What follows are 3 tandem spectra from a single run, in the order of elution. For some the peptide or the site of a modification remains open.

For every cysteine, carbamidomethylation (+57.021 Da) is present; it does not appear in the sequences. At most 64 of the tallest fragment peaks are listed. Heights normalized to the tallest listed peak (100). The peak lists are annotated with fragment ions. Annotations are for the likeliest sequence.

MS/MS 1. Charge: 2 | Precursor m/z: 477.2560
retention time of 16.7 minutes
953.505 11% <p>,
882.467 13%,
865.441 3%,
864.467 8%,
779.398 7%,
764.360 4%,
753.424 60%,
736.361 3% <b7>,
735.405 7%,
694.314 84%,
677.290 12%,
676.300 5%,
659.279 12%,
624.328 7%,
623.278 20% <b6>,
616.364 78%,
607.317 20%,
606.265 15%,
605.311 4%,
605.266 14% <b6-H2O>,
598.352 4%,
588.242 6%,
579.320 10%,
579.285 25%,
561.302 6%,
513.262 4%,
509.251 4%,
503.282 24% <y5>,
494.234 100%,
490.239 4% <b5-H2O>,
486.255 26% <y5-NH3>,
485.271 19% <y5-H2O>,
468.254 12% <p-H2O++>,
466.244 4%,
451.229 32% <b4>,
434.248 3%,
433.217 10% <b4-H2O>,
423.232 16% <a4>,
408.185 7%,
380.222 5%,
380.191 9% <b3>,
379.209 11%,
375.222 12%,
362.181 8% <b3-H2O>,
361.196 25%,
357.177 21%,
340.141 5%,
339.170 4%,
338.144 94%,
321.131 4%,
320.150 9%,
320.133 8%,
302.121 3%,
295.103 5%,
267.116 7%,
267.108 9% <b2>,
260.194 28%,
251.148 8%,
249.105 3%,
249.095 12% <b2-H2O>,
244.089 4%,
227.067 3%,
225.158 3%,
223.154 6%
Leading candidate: HEIAGDLAK
Reliability: 65%

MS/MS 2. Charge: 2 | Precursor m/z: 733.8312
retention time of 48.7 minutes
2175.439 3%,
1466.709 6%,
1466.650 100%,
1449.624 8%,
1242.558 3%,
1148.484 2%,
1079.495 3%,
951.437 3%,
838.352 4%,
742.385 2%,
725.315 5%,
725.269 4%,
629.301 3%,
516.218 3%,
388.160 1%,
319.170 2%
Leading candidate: none found

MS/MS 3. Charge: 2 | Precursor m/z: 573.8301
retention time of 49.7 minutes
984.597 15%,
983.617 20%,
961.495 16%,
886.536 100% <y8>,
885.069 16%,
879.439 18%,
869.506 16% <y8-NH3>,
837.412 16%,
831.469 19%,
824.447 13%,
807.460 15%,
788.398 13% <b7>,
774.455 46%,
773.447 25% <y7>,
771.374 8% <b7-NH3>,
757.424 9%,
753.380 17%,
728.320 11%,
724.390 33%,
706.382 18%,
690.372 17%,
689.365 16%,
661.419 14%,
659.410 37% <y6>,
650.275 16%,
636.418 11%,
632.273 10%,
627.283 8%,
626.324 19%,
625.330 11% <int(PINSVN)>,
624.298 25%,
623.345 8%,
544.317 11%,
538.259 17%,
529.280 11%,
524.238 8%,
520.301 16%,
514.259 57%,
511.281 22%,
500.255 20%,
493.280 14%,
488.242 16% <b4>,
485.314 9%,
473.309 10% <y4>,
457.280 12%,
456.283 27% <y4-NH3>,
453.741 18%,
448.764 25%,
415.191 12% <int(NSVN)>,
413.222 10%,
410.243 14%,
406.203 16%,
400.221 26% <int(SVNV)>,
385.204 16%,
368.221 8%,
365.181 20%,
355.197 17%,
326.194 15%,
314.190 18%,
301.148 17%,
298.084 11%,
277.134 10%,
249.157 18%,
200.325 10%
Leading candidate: YPINSVNVLK
Reliability: 85%
Calculated monoisotopic mass: 1145.6445 Da
Share of listed intensity explained: 26%

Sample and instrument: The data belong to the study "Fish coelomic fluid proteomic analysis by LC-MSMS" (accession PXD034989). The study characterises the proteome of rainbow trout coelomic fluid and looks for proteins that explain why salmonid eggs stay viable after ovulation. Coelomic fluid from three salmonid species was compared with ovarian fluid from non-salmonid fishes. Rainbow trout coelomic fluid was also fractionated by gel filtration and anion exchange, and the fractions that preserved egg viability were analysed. The digestion used trypsin. Instrument for these spectra: timsTOF Pro.